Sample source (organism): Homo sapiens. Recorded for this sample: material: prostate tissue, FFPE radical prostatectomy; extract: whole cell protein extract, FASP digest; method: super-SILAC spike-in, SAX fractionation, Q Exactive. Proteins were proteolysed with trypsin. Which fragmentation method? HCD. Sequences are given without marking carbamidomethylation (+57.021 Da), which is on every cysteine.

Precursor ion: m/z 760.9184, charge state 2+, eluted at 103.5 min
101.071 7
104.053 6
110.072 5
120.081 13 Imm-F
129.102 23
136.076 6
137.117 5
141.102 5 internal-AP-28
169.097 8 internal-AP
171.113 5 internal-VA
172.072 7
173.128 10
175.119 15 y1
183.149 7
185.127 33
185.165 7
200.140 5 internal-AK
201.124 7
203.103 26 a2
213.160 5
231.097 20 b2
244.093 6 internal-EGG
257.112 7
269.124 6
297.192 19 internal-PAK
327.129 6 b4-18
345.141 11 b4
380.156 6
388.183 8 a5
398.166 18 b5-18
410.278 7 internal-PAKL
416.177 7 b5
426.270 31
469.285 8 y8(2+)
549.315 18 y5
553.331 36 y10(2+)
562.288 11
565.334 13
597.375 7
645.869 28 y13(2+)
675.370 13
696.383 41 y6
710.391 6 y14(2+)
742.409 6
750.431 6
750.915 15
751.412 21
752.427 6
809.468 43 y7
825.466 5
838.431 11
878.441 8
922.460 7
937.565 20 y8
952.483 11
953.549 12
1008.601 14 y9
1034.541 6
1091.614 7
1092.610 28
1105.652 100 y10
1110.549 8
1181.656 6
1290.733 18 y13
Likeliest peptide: TEGGAPAKLFGFVAR [almost certain, 99%]
Modifications: none
Elemental formula: C70H109N19O19
Monoisotopic mass: 1519.8147 Da
Error: +5.0 ppm
Matched intensity: 57%
Bond coverage: 10 of 14
Species: Homo sapiens
Precursor neutral mass: 1519.822 Da
Order taken from the database: G11-A14